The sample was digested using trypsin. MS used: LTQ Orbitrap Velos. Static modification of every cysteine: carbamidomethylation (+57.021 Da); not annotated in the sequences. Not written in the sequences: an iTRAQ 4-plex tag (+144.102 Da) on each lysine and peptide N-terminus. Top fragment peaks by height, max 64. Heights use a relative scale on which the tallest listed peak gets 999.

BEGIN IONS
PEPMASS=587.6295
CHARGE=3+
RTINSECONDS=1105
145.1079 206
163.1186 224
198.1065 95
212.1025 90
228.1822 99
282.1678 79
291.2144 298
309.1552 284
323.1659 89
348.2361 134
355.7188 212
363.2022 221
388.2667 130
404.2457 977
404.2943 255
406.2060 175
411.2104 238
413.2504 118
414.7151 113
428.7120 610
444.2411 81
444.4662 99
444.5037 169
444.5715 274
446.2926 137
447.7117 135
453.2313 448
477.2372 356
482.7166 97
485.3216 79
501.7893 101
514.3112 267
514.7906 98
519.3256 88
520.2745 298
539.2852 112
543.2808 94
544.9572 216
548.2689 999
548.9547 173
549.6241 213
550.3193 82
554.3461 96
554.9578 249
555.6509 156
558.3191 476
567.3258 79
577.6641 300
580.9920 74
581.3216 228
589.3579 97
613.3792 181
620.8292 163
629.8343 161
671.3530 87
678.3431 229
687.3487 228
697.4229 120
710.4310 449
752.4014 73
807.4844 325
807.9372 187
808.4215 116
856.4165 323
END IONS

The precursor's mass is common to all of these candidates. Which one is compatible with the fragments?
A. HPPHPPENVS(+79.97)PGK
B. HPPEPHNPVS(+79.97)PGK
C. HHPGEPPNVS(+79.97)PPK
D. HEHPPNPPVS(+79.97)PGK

The answer is HEHPPNPPVS(+79.97)PGK, option D. Count the b and y ions that match: 3 for A, 5 for B, 4 for C and 10 for D.

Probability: 99%
Fragment matches: 145.1079 (whole tag); 212.1025 (int PN); 282.1678 (b1); 291.2144 (y1); 309.1552 (int PPN); 323.1659 (b4 2+); 348.2361 (y2); 355.7188 (y6-H3PO4 2+); 404.2457 (y7-H3PO4 2+); 406.2060 (int PPNP); 411.2104 (b2); 428.7120 (b6 2+); 453.2313 (y7 2+); 477.2372 (b7 2+); 514.3112 (y4-H3PO4); 520.2745 (a3); 548.2689 (b3); 558.3191 (y10-H3PO4 2+); 613.3792 (y5-H3PO4); 710.4310 (y6-H3PO4); 807.4844 (y7-H3PO4); 856.4165 (b6)